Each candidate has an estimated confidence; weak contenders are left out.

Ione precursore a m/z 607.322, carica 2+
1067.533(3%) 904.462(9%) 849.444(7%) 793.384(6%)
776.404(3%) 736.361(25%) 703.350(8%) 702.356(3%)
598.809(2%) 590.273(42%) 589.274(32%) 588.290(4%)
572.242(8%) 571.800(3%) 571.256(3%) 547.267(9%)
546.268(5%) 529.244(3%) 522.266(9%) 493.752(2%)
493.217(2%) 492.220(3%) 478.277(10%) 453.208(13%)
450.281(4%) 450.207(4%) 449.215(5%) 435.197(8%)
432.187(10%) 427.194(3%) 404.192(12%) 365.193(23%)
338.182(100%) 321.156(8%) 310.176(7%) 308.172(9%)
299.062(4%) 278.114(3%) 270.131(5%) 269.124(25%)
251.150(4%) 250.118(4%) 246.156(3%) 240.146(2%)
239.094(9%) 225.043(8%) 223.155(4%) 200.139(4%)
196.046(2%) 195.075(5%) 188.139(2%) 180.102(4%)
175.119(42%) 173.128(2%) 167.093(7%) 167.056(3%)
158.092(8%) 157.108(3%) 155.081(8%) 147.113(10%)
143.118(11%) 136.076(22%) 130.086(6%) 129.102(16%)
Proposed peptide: AVH(cam)LPSGGQYK - 75%; else another sequence or form - 25%
Precursor neutral mass: 1212.629 Da
Interpreted peaks: y1-H2O 129.10, y1-NH3 130.09, imm Y 136.08, a2 143.12, y1 147.11, y2 310.18, b3 365.19, PSGGQ internal 427.19, a4 450.28, b4 478.28, y9(2+) 522.27, y10(2+) 571.80, p-NH3(2+) 598.81, y7 736.36, b8 776.40, y8 849.44, b9 904.46, b10 1067.53

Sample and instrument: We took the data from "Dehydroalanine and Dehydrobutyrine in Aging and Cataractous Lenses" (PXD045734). The sample material stems from Homo sapiens. Sample details: material: lens fiber cells; extract: urea-insoluble fraction; lens region: inner nucleus. The protease used was trypsin. The peptide ions were fragmented by HCD; the mass spectrometer was Q Exactive.